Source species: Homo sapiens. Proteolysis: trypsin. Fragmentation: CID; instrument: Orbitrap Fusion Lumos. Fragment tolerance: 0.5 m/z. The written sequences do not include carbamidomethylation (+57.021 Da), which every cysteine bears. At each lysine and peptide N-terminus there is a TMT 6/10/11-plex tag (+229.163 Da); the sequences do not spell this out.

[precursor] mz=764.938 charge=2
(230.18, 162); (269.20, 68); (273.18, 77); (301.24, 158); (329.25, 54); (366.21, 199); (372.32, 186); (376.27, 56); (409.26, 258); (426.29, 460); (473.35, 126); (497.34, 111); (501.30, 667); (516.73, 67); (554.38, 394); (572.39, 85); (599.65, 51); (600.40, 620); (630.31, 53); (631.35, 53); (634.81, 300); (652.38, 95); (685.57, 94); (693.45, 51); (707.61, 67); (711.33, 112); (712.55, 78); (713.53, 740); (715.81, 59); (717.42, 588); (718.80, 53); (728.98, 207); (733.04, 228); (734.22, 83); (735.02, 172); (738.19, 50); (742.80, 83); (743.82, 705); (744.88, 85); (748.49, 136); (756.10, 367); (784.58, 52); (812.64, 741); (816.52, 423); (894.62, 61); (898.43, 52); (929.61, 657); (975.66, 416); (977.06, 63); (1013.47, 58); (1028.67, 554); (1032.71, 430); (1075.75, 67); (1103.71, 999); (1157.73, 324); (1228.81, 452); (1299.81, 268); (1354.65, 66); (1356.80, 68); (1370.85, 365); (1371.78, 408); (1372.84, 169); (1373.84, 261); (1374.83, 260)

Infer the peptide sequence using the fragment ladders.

Precursor (2+) at m/z 764.938: neutral mass 1527.861 Da.

Beginning at water plus a proton (19.018), read the y ions from the C-terminus:
y ion 329.25: +310.23 = a gap consistent with F + Y, or M(+15.99) + Y
y ion 426.29: +97.04 = P
y ion 497.34: +71.05 = A
y ion 554.38: +57.04 = G
y ion 717.42: +163.04 = Y
y ion 816.52: +99.10 = V
y ion 929.61: +113.09 = L/I
y ion 1028.67: +99.06 = V
y ion 1157.73: +129.06 = E
y ion 1228.81: +71.08 = A
Taking the last y ion from MH+ leaves 300.06 = A with the terminal +229.16

b ions in order from the N-terminus, measured from a proton (1.007):
b1 301.24: +300.23 = A with the terminal +229.16
b2 372.32: +71.08 = A
b3 501.30: +128.98 = E
b4 600.40: +99.10 = V
b5 713.53: +113.13 = L/I
b6 812.64: +99.11 = V
b7 975.66: +163.02 = Y
b8 1032.71: +57.05 = G
b9 1103.71: +71.00 = A

Putting the steps together: AAEVLVYGAP[310.23 Da]. This is not a full sequence. L stands for leucine or isoleucine, which have the same mass.

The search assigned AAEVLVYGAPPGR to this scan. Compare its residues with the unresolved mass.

Gap 310.23 -> PGR (310.175)
Whole peptide: calculated 1527.861 Da, measured 1527.861.

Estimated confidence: very high, 99%
Interpreted peaks: b9 (1103.71) | b6 (812.64) | b5 (713.53) | b3 (501.30) | y9 (929.61) | b4 (600.40) | y7 (717.42) | y10 (1028.67) | y4 (426.29) | y12 (1228.81) | b8 (1032.71) | y8 (816.52) | b7 (975.66) | y6 (554.38) | precursor-18^2+ (756.10) | y11 (1157.73) | b2 (372.32) | b1 (301.24) | a3 (473.35) | y5 (497.34) | a5 (685.57) | a4 (572.39) | a1 (273.18) | a9 (1075.75) | y3 (329.25) | a6 (784.58)